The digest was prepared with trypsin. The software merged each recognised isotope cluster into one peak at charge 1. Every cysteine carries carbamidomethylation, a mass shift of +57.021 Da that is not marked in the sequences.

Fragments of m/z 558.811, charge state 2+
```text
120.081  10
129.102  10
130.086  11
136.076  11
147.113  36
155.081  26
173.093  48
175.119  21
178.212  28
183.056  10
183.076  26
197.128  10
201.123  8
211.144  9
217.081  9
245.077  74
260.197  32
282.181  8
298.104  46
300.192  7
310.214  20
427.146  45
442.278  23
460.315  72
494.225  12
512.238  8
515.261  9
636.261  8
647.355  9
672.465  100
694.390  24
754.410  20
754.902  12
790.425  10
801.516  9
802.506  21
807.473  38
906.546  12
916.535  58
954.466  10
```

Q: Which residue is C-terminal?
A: Lysine (K)

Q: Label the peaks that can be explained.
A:
129.102	y1-H2O
130.086	y1-NH3
147.113	y1
173.093	a2
183.076	b2-H2O
201.123	internal SL
217.081	internal DE-CO
245.077	internal DE
260.197	y2
282.181	internal IVS-H2O
298.104	b3-H2O
300.192	internal IVS
427.146	b4-H2O
460.315	y4
672.465	y6
801.516	y7
916.535	y8

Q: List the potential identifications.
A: EADEIVSLIK 99%